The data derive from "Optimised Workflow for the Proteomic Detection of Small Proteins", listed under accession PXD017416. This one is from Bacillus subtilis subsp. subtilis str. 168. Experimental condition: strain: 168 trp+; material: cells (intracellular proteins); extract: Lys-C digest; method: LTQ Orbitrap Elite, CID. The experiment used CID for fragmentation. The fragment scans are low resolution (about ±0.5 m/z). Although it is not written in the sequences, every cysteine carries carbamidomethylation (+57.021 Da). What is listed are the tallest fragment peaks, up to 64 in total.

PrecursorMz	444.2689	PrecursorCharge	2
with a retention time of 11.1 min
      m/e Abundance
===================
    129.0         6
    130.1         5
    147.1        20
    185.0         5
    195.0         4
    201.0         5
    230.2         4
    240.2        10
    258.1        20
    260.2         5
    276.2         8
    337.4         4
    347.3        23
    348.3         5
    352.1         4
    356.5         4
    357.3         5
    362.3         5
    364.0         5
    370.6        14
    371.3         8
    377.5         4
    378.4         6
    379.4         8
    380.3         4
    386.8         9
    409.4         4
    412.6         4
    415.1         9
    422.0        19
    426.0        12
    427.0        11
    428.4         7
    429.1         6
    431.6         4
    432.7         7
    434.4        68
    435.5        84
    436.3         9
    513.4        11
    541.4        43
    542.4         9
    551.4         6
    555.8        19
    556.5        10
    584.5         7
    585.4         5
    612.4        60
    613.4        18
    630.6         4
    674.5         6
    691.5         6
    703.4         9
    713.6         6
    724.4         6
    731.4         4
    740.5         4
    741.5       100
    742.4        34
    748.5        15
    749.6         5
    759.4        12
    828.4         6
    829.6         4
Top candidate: RTLGIAEK
Estimated confidence: confident, 99%
Elemental formula: C38H70N12O12; Monoisotopic mass: 886.5236 Da; Mass error: -0.4 ppm; Matched intensity: 52%; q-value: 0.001; Protein: Transition state regulatory protein AbrB (abrB, P08874); Taxon: Bacillus subtilis; Observed mass: 886.523 Da
Peak labels: {"y1 +K": 147.1, "y2 +E": 276.2, "y3 +A": 347.3, "y7": 731.4, "b2 +RT": 258.1, "b4 +LG": 428.4, "b5 +I": 541.4, "b6 +A": 612.4, "b7 +E": 741.5, "b2-H2O": 240.2, "b7-NH3": 724.4, "a2": 230.2, "a5": 513.4, "prec-H2O^2": 435.5, "b5 isotope": 542.4, "b7 isotope": 742.4}